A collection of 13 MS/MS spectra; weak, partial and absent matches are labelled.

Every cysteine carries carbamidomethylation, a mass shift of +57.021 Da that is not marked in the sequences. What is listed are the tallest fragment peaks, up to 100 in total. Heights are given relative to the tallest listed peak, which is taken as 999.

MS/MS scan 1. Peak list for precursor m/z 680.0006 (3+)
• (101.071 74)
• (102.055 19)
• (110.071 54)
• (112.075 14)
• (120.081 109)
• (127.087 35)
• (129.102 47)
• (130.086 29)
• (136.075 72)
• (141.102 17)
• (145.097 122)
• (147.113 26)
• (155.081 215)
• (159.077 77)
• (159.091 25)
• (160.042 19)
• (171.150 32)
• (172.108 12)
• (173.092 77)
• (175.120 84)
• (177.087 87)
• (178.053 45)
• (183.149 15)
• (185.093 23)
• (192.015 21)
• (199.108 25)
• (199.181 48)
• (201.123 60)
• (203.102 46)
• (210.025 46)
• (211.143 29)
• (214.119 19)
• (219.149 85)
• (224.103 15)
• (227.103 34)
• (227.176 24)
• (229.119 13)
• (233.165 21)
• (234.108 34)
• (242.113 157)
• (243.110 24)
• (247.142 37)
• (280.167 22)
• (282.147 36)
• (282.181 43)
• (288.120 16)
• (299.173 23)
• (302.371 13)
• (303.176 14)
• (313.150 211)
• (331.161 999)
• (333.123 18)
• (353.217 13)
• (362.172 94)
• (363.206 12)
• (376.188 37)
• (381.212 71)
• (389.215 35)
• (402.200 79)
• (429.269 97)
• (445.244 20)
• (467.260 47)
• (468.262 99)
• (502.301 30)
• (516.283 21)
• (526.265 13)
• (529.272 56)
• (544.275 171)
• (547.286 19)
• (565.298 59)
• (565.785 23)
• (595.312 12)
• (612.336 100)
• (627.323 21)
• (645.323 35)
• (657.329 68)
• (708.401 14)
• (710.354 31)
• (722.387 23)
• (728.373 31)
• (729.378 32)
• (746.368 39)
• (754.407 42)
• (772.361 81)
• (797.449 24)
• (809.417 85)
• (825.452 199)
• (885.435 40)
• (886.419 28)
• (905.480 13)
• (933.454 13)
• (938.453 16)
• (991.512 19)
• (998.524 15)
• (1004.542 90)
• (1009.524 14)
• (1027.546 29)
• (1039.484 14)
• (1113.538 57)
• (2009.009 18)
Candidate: TADYLHQGLTESGYIVDR (0.99)
Ion assignments: 175.120: y1, 389.215: y3, 502.301: y4, 722.387: y6, 809.417: y7, 938.453: y8, 933.454: y16++, 173.092: b2, 288.120: b3, 886.419: b8, 155.081: b2-H2O, 145.097: a2, 101.071: imm(Q), 102.055: imm(E), 110.071: imm(H), 136.075: imm(Y)

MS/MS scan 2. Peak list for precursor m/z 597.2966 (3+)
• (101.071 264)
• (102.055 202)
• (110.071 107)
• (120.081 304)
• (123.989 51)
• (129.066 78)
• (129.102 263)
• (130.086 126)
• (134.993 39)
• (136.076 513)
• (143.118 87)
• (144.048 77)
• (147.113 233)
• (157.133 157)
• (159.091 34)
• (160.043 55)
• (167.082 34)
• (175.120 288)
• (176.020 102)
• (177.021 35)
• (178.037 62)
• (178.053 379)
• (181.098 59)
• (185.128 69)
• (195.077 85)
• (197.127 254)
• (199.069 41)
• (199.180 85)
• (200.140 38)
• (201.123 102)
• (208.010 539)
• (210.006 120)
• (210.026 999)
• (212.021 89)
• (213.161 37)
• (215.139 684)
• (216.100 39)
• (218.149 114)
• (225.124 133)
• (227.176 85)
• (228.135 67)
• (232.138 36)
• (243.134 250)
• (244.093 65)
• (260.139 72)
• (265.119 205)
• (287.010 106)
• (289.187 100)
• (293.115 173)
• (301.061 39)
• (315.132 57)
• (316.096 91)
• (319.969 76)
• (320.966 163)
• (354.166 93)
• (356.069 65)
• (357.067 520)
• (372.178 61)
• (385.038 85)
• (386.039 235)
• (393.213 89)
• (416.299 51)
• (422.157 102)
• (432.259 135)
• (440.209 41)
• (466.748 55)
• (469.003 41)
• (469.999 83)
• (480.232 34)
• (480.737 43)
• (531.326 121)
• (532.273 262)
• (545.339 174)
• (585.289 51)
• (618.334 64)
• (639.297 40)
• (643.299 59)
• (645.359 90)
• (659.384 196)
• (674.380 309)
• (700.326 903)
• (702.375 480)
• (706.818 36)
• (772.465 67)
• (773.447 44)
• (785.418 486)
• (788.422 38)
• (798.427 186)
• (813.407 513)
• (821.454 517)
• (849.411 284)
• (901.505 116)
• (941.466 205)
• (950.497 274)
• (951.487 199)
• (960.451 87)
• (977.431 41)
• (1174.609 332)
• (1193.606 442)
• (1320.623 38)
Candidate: DIREEGIQM(ox)GLNEAAK (0.99)
Ion assignments: 147.113: y1, 218.149: y2, 289.187: y3, 532.273: y5, 645.359: y6, 702.375: y7, 849.411: y8, 643.299: b5, 700.326: b6, 813.407: b7, 941.466: b8, 129.102: y1-H2O, 130.086: y1-NH3, 200.140: y2-H2O, 960.451: y9-NH3, 480.232: y9-H2O++, 201.123: a2, 785.418: a7, 101.071: imm(Q), 102.055: imm(E)

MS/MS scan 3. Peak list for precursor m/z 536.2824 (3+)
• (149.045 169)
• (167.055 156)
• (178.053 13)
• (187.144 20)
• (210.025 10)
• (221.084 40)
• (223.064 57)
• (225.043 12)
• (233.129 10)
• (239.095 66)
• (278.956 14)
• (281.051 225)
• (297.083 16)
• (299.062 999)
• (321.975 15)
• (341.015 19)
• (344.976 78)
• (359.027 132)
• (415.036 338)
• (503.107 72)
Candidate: TLGVPYTDEDIKGAK (0.60)
Ion assignments: 187.144: a2

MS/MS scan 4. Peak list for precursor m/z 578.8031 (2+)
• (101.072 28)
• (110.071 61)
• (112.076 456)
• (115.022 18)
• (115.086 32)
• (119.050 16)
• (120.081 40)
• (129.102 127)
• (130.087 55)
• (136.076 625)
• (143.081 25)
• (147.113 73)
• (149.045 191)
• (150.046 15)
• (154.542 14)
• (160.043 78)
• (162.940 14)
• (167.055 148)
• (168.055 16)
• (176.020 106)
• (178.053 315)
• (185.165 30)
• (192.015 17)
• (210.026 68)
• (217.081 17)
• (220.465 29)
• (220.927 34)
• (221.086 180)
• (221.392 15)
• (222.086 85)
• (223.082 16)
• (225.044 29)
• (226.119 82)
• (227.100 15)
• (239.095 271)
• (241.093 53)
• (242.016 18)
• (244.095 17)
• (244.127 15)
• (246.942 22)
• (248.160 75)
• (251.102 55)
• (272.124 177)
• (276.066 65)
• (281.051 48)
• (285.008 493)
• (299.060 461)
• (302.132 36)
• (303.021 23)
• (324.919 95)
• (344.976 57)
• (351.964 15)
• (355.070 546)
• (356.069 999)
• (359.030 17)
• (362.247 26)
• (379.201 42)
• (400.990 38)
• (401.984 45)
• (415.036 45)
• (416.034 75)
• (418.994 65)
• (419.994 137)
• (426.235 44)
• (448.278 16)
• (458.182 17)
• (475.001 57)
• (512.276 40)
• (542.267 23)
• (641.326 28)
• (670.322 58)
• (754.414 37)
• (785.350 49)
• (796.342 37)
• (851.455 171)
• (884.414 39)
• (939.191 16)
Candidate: AAYPLEHVEK (0.99)
Ion assignments: 147.113: y1, 512.276: y4, 641.326: y5, 754.414: y6, 851.455: y7, 426.235: y7++, 143.081: b2, 129.102: y1-H2O, 130.087: y1-NH3, 115.086: a2, 110.071: imm(H), 136.076: imm(Y)

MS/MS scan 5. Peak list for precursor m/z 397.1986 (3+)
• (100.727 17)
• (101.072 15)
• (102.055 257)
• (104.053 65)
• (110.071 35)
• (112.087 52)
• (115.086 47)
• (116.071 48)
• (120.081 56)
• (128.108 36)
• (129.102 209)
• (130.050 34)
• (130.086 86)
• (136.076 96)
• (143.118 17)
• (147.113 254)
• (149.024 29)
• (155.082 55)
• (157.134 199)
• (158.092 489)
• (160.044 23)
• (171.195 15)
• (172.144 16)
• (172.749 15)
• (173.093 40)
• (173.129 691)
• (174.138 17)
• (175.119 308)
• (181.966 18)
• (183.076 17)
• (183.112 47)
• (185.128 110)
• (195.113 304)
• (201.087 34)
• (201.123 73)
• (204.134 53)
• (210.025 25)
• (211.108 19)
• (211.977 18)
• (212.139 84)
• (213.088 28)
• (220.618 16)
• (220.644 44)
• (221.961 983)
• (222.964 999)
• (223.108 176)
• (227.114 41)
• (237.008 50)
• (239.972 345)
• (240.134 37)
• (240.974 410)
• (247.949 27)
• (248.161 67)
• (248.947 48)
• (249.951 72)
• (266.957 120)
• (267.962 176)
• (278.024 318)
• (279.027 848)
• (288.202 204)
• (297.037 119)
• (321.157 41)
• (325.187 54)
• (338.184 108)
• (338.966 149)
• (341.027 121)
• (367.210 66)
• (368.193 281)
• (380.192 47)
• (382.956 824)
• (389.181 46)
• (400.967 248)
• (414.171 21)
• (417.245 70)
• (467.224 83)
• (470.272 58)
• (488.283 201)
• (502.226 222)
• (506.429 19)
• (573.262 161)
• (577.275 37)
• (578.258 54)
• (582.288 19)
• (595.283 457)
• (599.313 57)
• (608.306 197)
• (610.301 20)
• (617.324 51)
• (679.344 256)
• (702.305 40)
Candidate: SREEAEAELR (0.90)
Ion assignments: 175.119: y1, 288.202: y2, 417.245: y3, 488.283: y4, 617.324: y5, 502.226: b4, 573.262: b5, 702.305: b6, 158.092: y1-NH3, 470.272: y4-H2O, 599.313: y5-H2O, 227.114: b2-NH3, 102.055: imm(E), 112.087: imm(R-NH3)

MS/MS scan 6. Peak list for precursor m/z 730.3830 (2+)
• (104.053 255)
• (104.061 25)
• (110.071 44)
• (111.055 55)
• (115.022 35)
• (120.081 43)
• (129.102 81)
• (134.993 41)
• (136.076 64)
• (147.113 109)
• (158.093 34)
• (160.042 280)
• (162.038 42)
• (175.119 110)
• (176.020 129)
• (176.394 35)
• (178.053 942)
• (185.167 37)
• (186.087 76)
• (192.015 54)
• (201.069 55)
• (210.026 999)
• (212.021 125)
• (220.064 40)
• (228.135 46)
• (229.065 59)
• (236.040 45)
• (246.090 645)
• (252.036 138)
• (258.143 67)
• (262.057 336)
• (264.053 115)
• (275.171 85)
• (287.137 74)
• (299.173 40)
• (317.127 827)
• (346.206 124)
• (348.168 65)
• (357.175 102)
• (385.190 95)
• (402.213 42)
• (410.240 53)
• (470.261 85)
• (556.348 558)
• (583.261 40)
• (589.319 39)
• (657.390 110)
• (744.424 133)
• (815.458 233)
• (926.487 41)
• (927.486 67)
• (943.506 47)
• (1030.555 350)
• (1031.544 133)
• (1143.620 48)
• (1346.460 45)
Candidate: MNALSQASTPLAQK (0.99)
Ion assignments: 147.113: y1, 275.171: y2, 346.206: y3, 556.348: y5, 657.390: y6, 744.424: y7, 815.458: y8, 943.506: y9, 1030.555: y10, 1143.620: y11, 246.090: b2, 317.127: b3, 129.102: y1-H2O, 258.143: y2-NH3, 926.487: y9-NH3, 229.065: b2-NH3, 158.093: int(NA-CO), 186.087: int(NA), 287.137: int(SQA), 299.173: int(NAL), 357.175: int(ASTP), 410.240: int(PLAQ), 104.053: imm(M)

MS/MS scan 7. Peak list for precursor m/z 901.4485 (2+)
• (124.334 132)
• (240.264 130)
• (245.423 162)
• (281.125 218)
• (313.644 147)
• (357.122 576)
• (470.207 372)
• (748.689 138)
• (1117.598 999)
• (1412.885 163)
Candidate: (pyro)-QNMISQPAQASEVIFR (0.60)
Ion assignments: 1117.598: y10, 357.122: b3, 470.207: b4

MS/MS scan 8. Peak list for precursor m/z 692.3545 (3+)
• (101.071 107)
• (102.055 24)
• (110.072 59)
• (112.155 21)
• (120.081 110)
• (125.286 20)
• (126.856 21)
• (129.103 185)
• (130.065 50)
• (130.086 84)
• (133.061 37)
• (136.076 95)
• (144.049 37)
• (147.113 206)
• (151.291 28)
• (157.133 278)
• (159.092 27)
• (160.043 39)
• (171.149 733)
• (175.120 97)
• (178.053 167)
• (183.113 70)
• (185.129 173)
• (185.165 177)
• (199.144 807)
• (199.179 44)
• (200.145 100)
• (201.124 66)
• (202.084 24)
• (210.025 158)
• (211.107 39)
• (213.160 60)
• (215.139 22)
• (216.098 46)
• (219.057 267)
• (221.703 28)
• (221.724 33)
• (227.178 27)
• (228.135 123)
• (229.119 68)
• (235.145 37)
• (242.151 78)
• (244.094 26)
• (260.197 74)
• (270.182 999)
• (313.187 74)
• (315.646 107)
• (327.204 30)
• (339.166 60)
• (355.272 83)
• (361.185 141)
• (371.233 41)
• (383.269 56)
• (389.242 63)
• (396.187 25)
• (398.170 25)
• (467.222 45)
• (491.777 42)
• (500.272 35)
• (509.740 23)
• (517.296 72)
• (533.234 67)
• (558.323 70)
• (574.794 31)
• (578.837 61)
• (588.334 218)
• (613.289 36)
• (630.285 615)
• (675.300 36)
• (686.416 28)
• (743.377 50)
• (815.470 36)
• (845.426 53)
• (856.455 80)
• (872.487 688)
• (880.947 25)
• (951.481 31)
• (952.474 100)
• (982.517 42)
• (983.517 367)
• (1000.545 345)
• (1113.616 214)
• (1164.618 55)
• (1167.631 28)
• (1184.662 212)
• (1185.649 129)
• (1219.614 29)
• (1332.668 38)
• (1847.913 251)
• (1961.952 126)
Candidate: INSASDRYQLALLPGDGER (0.99)
Ion assignments: 175.120: y1, 361.185: y3, 533.234: y5, 630.285: y6, 315.646: y6++, 743.377: y7, 856.455: y8, 845.426: y15++, 880.947: y16++, 1847.913: y17, 1961.952: y18, 228.135: b2, 574.794: b10++, 1219.614: b11, 1332.668: b12, 211.107: b2-NH3, 509.740: b9-NH3++, 101.071: imm(Q), 102.055: imm(E), 136.076: imm(Y)

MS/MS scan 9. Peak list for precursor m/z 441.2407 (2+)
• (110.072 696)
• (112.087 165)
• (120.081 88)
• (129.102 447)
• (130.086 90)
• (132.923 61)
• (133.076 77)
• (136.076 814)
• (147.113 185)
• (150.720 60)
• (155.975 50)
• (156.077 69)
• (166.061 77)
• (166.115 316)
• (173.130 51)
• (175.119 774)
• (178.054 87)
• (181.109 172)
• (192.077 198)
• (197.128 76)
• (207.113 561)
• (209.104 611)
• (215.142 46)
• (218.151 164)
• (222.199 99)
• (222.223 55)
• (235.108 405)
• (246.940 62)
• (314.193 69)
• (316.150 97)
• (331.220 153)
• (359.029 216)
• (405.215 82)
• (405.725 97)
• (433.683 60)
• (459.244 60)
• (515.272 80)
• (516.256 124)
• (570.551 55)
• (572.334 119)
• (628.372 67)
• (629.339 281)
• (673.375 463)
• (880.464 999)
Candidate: AHTLFHR (0.95)
Ion assignments: 175.119: y1, 459.244: y3, 572.334: y4, 673.375: y5, 405.725: y6++, 209.104: b2, 181.109: a2, 110.072: imm(H), 112.087: imm(R-NH3), 120.081: imm(F)

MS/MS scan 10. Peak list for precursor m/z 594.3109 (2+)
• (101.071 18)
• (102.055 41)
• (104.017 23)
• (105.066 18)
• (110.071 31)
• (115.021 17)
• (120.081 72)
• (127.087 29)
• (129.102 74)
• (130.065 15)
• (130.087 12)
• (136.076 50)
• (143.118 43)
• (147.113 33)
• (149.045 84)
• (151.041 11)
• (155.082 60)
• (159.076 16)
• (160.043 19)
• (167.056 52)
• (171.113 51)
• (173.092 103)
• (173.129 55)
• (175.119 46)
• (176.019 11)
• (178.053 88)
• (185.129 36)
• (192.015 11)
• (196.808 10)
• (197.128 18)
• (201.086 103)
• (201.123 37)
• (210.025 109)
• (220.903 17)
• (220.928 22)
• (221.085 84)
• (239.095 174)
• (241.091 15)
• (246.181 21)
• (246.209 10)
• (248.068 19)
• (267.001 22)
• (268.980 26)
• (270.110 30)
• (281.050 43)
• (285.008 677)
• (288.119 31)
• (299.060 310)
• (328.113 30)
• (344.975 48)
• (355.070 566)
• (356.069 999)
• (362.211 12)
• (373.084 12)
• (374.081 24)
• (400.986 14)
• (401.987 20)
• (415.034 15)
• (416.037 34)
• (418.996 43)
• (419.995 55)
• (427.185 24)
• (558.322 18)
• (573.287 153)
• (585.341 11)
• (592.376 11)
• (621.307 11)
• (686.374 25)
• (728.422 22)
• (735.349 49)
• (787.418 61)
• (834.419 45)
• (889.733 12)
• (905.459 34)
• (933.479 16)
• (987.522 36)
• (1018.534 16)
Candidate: AESLTLPDDVK (0.90)
Ion assignments: 147.113: y1, 246.181: y2, 573.287: y5, 686.374: y6, 787.418: y7, 201.086: b2, 288.119: b3, 129.102: y1-H2O, 130.087: y1-NH3, 270.110: b3-H2O, 173.092: a2, 102.055: imm(E)

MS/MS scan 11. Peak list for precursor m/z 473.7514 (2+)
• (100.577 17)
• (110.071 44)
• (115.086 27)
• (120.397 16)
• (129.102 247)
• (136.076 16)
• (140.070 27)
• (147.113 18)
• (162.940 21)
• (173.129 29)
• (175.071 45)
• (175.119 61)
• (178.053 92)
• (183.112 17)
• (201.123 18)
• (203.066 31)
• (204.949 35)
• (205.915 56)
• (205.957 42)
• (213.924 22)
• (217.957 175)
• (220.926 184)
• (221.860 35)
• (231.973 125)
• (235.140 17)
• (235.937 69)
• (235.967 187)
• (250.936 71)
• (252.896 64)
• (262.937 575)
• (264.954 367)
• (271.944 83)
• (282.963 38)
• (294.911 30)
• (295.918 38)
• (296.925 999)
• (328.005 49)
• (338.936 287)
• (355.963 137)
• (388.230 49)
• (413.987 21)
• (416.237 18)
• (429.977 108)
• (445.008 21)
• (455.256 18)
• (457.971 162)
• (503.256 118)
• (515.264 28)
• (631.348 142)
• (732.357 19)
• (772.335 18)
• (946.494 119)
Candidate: DSLKDNVR (0.90)
Ion assignments: 175.119: y1, 388.230: y3, 503.256: y4, 631.348: y5, 416.237: y7++, 203.066: b2, 175.071: a2, 946.494: p

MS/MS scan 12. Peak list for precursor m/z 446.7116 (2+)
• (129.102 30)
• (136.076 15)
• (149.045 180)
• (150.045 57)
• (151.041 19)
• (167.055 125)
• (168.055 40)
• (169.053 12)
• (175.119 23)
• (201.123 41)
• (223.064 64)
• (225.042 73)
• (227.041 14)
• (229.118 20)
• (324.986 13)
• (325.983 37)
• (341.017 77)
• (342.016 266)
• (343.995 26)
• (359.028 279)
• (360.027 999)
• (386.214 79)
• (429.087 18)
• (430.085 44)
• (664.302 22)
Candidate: VEYDPNR (0.80)
Ion assignments: 175.119: y1, 386.214: y3, 664.302: y5, 229.118: b2, 201.123: a2, 136.076: imm(Y)

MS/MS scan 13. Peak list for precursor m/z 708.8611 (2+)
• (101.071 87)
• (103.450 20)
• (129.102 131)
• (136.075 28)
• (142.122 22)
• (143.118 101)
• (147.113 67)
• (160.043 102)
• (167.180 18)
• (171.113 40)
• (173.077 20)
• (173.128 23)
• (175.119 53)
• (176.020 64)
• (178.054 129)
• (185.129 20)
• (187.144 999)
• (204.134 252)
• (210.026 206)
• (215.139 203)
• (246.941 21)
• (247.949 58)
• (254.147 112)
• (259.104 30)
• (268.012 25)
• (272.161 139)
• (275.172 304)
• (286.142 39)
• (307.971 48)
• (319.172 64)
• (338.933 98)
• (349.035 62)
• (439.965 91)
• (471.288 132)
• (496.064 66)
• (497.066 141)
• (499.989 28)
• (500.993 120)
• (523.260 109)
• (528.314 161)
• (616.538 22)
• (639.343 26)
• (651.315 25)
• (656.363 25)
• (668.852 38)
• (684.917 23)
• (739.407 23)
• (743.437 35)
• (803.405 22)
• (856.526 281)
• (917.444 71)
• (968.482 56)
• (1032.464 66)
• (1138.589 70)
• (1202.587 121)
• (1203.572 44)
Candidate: TIGLDNM(ox)QGPVAGK (0.99)
Ion assignments: 147.113: y1, 204.134: y2, 275.172: y3, 471.288: y5, 528.314: y6, 656.363: y7, 803.405: y8, 917.444: y9, 1032.464: y10, 1202.587: y12, 215.139: b2, 272.161: b3, 129.102: y1-H2O, 639.343: y7-NH3, 739.407: y8-CH4SO, 968.482: y10-CH4SO, 1138.589: y12-CH4SO, 254.147: b3-H2O, 187.144: a2, 143.118: int(IG-CO), 171.113: int(IG), 286.142: int(GLD), 101.071: imm(Q)

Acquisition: Protein digestion was performed with trypsin. What were the spectra measured on? Orbitrap Fusion. The peak lists were processed by MaxQuant, which moves fragments of known charge to their 1+ m/z.